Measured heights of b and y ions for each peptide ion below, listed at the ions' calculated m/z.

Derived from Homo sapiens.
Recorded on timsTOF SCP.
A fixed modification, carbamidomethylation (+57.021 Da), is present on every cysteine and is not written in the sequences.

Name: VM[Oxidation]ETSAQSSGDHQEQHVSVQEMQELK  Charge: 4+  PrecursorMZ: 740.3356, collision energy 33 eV
595.8079 100 "y10++"
1054.9869 87 "y18++"
389.2395 86 "y3+"
247.1111 85 "b2+"
477.2014 83 "b4+"
376.1537 74 "b3+"
856.9172 73 "y14++"
977.9134 73 "b18++"
1011.4709 73 "y17++"
1098.5029 70 "y19++"
502.7577 62 "y8++"
648.3385 52 "y5+"
564.2334 47 "b5+"
777.3811 44 "y6+"
905.4397 41 "y7+"
1091.5402 37 "y9+"

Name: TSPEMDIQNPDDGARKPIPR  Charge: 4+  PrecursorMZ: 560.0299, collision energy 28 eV
611.3386 100 "y11++"
415.1823 74 "b4+"
447.7852 64 "y8++"
732.3893 64 "y13++"
482.3085 59 "y4+"
668.3600 52 "y12++"
774.3339 46 "b7+"
505.2987 44 "y9++"
846.4448 42 "y15++"
546.2228 34 "b5+"
911.9651 32 "y16++"
661.2498 21 "b6+"
562.8122 9 "y10++"

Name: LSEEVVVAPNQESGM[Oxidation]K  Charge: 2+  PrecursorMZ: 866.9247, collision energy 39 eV
906.3986 100 "y8+"
558.2770 79 "b5+"
657.3454 70 "b6+"
294.1482 45 "y2+"
827.4509 45 "b8+"
459.2086 40 "b4+"
809.3458 40 "y7+"
438.2017 39 "y4+"
1175.5725 38 "y11+"
977.4357 37 "y9+"
351.1697 36 "y3+"
567.2443 30 "y5+"
756.4138 27 "b7+"
1076.5040 26 "y10+"
1274.6409 23 "y12+"
330.1660 20 "b3+"

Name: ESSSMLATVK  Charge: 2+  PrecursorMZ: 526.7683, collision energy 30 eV
531.3501 100 "y5+"
418.2660 71 "y4+"
836.4546 42 "y8+"
923.4866 30 "y9+"
347.2289 25 "y3+"
749.4226 4 "y7+"

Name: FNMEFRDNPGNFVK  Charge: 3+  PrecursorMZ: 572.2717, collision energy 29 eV
564.3140 100 "y5+"
661.7828 62 "b11++"
784.3698 49 "y13++"
661.8280 46 "y11++"
890.4366 44 "y8+"
784.8512 43 "b13++"
727.3483 36 "y12++"
262.1186 33 "b2+"
331.1870 33 "y6++"

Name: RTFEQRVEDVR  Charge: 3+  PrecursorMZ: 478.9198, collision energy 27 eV
581.2860 100 "b9++"
274.1874 54 "y2+"
451.2462 52 "y7++"
523.7725 46 "b8++"
639.8255 35 "y10++"
405.2245 30 "b3+"
534.2671 23 "b4+"
662.3256 8 "b5+"

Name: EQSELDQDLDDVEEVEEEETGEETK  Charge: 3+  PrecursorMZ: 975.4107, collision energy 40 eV
769.3231 100 "y13++"
793.3574 82 "y7+"
377.2031 77 "y3+"
922.4000 68 "y8+"
563.2672 59 "y5+"
1051.4426 57 "y9+"
506.2457 56 "y4+"
945.3796 55 "b8+"
587.2672 51 "b5+"
1279.5536 50 "y11+"
1058.4636 49 "b9+"
1408.5962 41 "y12+"
830.3527 38 "b7+"
1288.5176 23 "b11+"
1180.4852 22 "y10+"
1173.4906 21 "b10+"
664.3148 15 "y6+"

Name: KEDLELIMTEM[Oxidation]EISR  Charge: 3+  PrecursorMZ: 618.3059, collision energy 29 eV
881.4033 100 "y7+"
563.2676 98 "y9++"
441.2053 98 "y7++"
728.3825 91 "b6+"
421.2369 82 "b7++"
615.2985 71 "b5+"
486.2558 58 "b4+"
375.2350 41 "y3+"

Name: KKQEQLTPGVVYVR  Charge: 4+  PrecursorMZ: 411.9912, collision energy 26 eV
428.7480 100 "b7++"
274.1874 95 "y2+"
378.2242 82 "b6++"
1010.5629 44 "b9+"
692.4090 42 "y6+"
437.2507 40 "y3+"
856.4887 36 "b7+"
755.4410 21 "b6+"

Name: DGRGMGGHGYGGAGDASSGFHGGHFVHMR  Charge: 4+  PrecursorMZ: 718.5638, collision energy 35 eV
821.3706 100 "y15++"
384.6639 95 "b8++"
443.2184 77 "y3+"
849.8813 69 "y16++"
539.2616 66 "y9++"
942.4213 64 "y19++"
1052.4637 60 "y21++"
386.1783 59 "b4+"
306.1594 45 "y2+"
826.4141 45 "y6+"
631.2617 33 "b7+"
883.4355 28 "y7+"
689.3552 14 "y5+"
940.4570 9 "y8+"